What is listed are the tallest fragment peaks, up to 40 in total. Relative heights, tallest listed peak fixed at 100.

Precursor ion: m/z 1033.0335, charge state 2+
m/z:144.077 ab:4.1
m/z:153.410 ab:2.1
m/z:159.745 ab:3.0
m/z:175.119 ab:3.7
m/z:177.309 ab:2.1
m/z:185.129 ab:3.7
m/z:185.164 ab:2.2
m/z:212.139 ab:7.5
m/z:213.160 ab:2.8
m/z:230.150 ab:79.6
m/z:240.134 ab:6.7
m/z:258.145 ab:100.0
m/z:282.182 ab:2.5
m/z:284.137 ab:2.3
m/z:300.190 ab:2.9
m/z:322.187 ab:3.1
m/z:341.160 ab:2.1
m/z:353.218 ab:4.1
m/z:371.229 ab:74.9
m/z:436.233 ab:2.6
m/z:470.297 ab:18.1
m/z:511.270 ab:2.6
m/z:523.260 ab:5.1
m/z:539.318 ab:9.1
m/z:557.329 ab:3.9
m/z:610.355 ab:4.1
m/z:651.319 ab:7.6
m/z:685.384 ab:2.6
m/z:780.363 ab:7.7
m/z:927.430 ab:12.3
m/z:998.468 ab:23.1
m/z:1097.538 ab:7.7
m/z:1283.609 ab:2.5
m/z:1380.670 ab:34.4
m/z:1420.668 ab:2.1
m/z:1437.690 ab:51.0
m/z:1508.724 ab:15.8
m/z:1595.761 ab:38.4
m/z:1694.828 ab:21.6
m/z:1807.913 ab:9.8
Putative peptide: [Carbamidomethyl]-SIIVSAGPWVAFEQSNFR - 70% or other - 30%
Fragment assignments:
m/z:144.077 ab:4.1 annotation:?
m/z:153.410 ab:2.1 annotation:?
m/z:159.745 ab:3.0 annotation:?
m/z:175.119 ab:3.7 annotation:y1
m/z:177.309 ab:2.1 annotation:?
m/z:185.129 ab:3.7 annotation:?
m/z:185.164 ab:2.2 annotation:internal-IV-28
m/z:212.139 ab:7.5 annotation:?
m/z:213.160 ab:2.8 annotation:internal-IV
m/z:230.150 ab:79.6 annotation:a2
m/z:240.134 ab:6.7 annotation:b2-18
m/z:258.145 ab:100.0 annotation:b2
m/z:282.182 ab:2.5 annotation:internal-IVS-18
m/z:284.137 ab:2.3 annotation:internal-PW
m/z:300.190 ab:2.9 annotation:internal-IVS
m/z:322.187 ab:3.1 annotation:y2
m/z:341.160 ab:2.1 annotation:internal-GPW
m/z:353.218 ab:4.1 annotation:b3-18
m/z:371.229 ab:74.9 annotation:b3
m/z:436.233 ab:2.6 annotation:y3
m/z:470.297 ab:18.1 annotation:b4
m/z:511.270 ab:2.6 annotation:?
m/z:523.260 ab:5.1 annotation:y4
m/z:539.318 ab:9.1 annotation:b5-18
m/z:557.329 ab:3.9 annotation:b5
m/z:610.355 ab:4.1 annotation:b6-18
m/z:651.319 ab:7.6 annotation:y5
m/z:685.384 ab:2.6 annotation:b7
m/z:780.363 ab:7.7 annotation:y6
m/z:927.430 ab:12.3 annotation:y7
m/z:998.468 ab:23.1 annotation:y8
m/z:1097.538 ab:7.7 annotation:y9
m/z:1283.609 ab:2.5 annotation:y10
m/z:1380.670 ab:34.4 annotation:y11
m/z:1420.668 ab:2.1 annotation:y12-17
m/z:1437.690 ab:51.0 annotation:y12
m/z:1508.724 ab:15.8 annotation:y13
m/z:1595.761 ab:38.4 annotation:y14
m/z:1694.828 ab:21.6 annotation:y15
m/z:1807.913 ab:9.8 annotation:y16

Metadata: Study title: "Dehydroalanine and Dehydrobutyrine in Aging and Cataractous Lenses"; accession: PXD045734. Source species: Homo sapiens. Proteolytic enzyme: trypsin. Instrument: Q Exactive (fragmentation by HCD).